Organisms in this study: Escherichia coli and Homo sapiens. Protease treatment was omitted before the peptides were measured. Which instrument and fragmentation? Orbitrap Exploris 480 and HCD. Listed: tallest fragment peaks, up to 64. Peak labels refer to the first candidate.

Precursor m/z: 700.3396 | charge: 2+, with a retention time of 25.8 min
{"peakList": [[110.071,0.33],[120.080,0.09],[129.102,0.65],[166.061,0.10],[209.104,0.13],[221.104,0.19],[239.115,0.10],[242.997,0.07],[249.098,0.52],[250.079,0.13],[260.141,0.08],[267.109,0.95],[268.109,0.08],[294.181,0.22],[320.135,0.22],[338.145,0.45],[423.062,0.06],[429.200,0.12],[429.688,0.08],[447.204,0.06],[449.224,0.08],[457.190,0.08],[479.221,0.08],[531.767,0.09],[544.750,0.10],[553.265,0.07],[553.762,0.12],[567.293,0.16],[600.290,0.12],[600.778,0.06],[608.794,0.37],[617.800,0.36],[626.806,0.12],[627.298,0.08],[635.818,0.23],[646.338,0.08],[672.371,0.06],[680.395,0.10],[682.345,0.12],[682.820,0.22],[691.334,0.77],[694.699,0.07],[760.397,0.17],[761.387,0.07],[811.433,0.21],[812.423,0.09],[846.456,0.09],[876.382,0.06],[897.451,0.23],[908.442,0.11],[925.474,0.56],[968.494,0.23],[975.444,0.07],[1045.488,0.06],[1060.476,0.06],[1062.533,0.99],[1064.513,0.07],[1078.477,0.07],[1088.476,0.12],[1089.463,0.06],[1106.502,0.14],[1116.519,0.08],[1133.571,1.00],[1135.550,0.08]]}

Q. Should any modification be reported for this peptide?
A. No, there is none to report.

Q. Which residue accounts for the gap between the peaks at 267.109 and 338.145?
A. The residue matching the gap of 71.036 is alanine (A), residue mass 71.037.

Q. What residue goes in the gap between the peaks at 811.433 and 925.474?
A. Subtraction gives 114.041, which matches the residue mass of asparagine (N) (114.043).

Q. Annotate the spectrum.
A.
| m/z | ion |
|---|---|
| 294.18 | y2 +KF |
| 680.40 | y5 +RVM |
| 811.43 | y6 +M |
| 925.47 | y7 +N |
| 1062.53 | y8 +H |
| 531.77 | y8(2+) |
| 1133.57 | y9 +A |
| 567.29 | y9(2+) |
| 635.82 | y10(2+) +H |
| 267.11 | b2 +EH |
| 338.15 | b3 +A |
| 876.38 | b7 |
| 1106.50 | b9 +VM |
| 617.80 | b10(2+) +K |
| 908.44 | y7-NH3 |
| 627.30 | y10-NH3(2+) |
| 249.10 | b2-H2O |
| 320.14 | b3-H2O |
| 457.19 | b4-H2O |
| 429.69 | b7-H2O(2+) |
| 479.22 | b8-H2O(2+) |
| 1088.48 | b9-H2O |
| 1089.46 | b9-NH3 |
| 544.75 | b9-H2O(2+) |
| 608.79 | b10-H2O(2+) |
| 239.12 | a2 |
| 691.33 | precursor-H2O(2+) |
| 209.10 | HA internal |
| 260.14 | MK internal |
| 110.07 | imm(H) |
| 120.08 | imm(F) |

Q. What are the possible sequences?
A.
1. EHAHNMRVMKF, probability 99%

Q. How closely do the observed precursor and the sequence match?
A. Calculated m/z 700.3397 implies an error of -0.2 ppm.

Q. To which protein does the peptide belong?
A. Elongation factor 2 (EEF2, P13639, Homo sapiens), residues 489 to 499.

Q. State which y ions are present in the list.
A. y2, y5, y6, y7, y8, y9 and y10.